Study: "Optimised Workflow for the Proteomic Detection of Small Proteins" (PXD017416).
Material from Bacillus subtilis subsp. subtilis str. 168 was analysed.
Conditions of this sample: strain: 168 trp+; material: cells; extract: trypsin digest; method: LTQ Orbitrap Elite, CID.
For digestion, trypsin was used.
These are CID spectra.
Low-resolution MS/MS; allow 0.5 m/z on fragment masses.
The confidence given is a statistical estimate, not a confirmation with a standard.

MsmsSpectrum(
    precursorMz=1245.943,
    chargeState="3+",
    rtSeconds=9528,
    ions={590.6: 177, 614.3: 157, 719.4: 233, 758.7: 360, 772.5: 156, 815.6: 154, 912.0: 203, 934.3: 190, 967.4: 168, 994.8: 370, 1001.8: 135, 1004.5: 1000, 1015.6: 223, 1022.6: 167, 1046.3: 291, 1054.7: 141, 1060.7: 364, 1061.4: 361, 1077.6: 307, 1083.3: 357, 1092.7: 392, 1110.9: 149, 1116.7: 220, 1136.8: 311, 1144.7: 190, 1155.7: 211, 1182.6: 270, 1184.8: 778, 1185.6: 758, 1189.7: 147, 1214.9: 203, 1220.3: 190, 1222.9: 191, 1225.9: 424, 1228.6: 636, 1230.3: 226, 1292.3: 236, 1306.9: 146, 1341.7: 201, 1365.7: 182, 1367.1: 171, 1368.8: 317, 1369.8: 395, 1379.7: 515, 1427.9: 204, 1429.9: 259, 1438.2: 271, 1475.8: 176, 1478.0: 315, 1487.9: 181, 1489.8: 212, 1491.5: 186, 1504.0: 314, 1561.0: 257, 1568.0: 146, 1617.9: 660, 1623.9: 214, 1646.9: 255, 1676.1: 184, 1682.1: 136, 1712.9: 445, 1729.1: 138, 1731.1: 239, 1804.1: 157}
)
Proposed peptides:
- LNDYFETNGVTITFLPTQLAEQ[Deamidated]FMELENTSLR (0.65)
- LNDYFETNGVTITFLPTQ[Deamidated]LAEQFMELENTSLR (0.15)
- LNDYFETN[Deamidated]GVTITFLPTQLAEQFMELENTSLR (0.05)
Peak annotations for the first candidate:
1004.5  y17++
1184.8  b21++
1092.7  y9
1061.4  y18++
1368.8  y11
1478.0  y26++
1292.3  y22++
719.4  y6
1341.7  y23++
590.6  y5